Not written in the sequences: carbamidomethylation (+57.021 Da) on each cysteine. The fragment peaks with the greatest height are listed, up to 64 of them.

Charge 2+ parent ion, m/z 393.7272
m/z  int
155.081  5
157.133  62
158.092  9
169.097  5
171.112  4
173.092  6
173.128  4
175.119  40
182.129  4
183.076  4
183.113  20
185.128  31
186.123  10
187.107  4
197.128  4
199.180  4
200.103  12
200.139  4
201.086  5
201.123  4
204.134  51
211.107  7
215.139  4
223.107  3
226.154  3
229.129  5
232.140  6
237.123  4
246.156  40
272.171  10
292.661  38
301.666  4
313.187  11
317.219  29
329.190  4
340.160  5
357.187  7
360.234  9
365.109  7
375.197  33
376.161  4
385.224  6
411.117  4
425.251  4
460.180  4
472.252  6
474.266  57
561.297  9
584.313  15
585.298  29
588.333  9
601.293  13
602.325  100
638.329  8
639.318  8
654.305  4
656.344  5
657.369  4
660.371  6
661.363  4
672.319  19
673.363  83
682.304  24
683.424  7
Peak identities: 175.119 is y1 +R | 246.156 is y2 +A | 375.197 is y3 +E | 474.266 is y4 +V | 602.325 is y5 +Q | 301.666 is y5²⁺ | 673.363 is y6 +A | 185.128 is b2 +LA | 313.187 is b3 +Q | 158.092 is y1-NH3 | 229.129 is y2-NH3 | 357.187 is y3-H2O | 584.313 is y5-H2O | 585.298 is y5-NH3 | 292.661 is y5-H2O²⁺ | 157.133 is a2 | 173.092 is internal-EA-CO | 183.076 is internal-EA-H2O | 200.103 is internal-AQ | 201.086 is internal-EA
Best candidate: LAQVEAR
Est. probability: 0.99
Mods: none; Share of listed intensity explained: 62%; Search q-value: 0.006; Residues whose order the peaks leave open: none

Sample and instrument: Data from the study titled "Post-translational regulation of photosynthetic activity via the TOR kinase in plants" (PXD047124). Species sampled: Nicotiana benthamiana. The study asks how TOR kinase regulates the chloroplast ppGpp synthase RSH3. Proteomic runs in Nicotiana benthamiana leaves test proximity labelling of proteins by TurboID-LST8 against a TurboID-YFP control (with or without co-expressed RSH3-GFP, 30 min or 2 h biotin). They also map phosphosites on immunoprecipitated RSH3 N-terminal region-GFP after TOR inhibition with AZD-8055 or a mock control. The sample: material: leaf. Proteins were subjected to digestion with trypsin. Fragmentation by HCD; spectra measured on Q Exactive.